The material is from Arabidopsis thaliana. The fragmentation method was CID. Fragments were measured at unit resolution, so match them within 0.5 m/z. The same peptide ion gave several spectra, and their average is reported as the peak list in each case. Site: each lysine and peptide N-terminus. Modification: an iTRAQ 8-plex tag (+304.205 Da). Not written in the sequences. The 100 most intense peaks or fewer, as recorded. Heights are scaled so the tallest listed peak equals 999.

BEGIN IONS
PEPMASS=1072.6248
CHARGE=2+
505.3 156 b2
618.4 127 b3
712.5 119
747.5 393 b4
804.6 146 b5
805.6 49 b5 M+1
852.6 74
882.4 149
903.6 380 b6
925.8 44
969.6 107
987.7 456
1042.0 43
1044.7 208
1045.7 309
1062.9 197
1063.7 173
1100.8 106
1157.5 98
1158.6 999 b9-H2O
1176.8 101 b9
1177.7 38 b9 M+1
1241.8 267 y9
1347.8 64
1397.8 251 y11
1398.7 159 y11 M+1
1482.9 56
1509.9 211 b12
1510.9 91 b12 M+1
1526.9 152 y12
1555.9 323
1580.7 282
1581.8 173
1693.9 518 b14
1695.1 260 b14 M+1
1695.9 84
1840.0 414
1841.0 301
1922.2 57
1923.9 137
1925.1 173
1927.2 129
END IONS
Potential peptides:
  EALEGVSSVIGYAIK (confidence 0.99)
Backbone bonds with an ion: 8 of 14 | Protein match: Diaminopimelate decarboxylase 1, chloroplastic (LYSA1, Q949X7) | Organism: Arabidopsis thaliana | Order not fixed by the main ion series: E1-A2, S7-V9, I10-Y12, A13-I14